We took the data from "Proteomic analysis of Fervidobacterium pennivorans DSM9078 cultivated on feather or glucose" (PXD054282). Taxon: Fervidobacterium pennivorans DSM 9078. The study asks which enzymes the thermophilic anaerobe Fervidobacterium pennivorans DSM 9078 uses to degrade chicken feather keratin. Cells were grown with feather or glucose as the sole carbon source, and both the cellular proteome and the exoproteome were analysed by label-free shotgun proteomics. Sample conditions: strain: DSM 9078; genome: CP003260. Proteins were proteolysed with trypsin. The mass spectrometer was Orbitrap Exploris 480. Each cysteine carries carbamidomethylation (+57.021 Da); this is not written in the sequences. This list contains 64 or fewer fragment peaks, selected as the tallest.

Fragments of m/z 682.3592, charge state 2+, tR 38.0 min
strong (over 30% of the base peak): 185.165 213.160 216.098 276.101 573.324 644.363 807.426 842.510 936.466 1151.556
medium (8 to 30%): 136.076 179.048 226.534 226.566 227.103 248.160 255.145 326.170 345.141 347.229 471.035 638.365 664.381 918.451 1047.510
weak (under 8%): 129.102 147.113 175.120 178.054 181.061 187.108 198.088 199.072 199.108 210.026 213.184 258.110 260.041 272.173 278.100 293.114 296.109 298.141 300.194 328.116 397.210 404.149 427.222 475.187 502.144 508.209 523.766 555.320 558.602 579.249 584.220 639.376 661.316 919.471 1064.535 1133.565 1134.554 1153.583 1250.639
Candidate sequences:
* IVSQEYAPEVTK (confidence 99%)
Chemical formula: C61H98N14O21 | Theoretical neutral mass: 1362.7031 Da | Share of listed intensity explained: 60% | Backbone bonds with an ion: 10 of 11 | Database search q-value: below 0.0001
Peaks accounted for: 129.10 = y1-H2O, 136.08 = Imm-Y, 147.11 = y1, 185.17 = a2, 187.11 = int. VS, 198.09 = int. SQ-H2O, 199.11 = int. PE-CO, 213.16 = b2, 216.10 = int. SQ, 227.10 = int. PE, 248.16 = y2, 258.11 = int. QE, 293.11 = int. EY, 298.14 = int. APE, 300.19 = b3, 326.17 = int. PEV, 345.14 = int. SQE, 347.23 = y3, 397.21 = int. APEV, 427.22 = int. PEVT, 523.77 = y9-H2O²⁺, 555.32 = y5-H2O, 573.32 = y5, 644.36 = y6, 807.43 = y7, 918.45 = y8-H2O, 936.47 = y8, 1047.51 = y9-NH3, 1064.54 = y9, 1151.56 = y10, 1250.64 = y11